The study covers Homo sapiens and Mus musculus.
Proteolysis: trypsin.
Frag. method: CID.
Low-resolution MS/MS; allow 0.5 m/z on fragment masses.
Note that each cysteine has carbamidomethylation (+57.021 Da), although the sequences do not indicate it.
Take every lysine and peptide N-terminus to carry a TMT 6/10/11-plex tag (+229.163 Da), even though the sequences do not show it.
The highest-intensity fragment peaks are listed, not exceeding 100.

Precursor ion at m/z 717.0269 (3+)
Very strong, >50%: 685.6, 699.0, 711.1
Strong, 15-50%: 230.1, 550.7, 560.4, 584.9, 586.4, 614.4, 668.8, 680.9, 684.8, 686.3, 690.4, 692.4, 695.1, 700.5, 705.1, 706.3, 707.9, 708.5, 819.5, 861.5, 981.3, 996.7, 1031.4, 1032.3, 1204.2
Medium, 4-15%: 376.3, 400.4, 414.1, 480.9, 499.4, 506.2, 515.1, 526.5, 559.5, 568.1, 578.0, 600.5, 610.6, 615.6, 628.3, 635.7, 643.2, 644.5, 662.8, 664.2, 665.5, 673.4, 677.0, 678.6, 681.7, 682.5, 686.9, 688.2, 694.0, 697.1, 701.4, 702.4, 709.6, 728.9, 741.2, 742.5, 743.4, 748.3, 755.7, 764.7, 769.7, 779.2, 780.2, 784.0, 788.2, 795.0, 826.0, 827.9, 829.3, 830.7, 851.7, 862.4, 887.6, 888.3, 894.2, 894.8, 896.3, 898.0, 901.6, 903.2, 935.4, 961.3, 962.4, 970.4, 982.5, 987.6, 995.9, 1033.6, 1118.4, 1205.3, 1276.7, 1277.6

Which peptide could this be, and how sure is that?
YLPEEVAHSDISETSSR
P(correct): 95%
Competing matches: none

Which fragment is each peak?
779.2 (y7), 981.3 (y9), 1118.4 (y10), 506.2 (b2), 861.5 (b5), 1031.4 (b7), 584.9 (b8^2+), 628.3 (b9^2+), 685.6 (b10^2+), 742.5 (b11^2+), 677.0 (b10-H2O^2+), 711.1 (prec-H2O^3+), 780.2 (y7 13C), 862.4 (b5 13C), 982.5 (y9 13C), 1032.3 (b7 13C)

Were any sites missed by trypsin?
None.